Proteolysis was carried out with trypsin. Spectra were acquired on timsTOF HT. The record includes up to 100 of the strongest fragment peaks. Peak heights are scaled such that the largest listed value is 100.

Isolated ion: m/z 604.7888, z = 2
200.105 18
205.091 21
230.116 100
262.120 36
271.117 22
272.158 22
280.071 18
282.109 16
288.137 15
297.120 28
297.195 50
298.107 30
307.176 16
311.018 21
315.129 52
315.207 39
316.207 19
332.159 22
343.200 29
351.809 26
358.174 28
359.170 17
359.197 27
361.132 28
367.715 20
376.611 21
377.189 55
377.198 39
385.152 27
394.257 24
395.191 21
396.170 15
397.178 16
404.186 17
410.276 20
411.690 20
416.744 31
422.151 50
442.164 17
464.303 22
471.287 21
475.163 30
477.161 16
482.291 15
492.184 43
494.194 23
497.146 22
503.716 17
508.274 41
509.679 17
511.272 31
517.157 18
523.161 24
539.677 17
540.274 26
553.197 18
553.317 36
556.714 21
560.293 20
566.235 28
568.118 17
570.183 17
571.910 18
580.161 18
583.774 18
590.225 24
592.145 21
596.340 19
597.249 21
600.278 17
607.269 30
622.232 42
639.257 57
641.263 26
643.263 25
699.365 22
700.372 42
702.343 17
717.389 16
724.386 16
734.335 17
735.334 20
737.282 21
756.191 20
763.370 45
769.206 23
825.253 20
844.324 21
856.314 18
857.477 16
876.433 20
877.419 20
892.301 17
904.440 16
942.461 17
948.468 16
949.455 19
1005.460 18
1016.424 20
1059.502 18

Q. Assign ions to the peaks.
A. y3 +AQN = 332.159, y4 +C(cam) = 492.184, y5 +F = 639.257, b3 +AAS = 230.116, b4 +I = 343.200, b7 +LNF = 717.389, b8 +C(cam) = 877.419, b9 +A = 948.468, y3-17 = 315.129, y4-17 = 475.163, y5-17 = 622.232, b7-17 = 700.372, b10-17 = 1059.502

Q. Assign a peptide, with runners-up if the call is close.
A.
#1 AASILNFC(cam)AQN [99%]

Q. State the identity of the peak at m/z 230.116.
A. That's b3 at m/z 230.116, in other words the first 3 residues (AAS), charge 1+.

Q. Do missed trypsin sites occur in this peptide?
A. No, none.

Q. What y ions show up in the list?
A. y3, y4 and y5.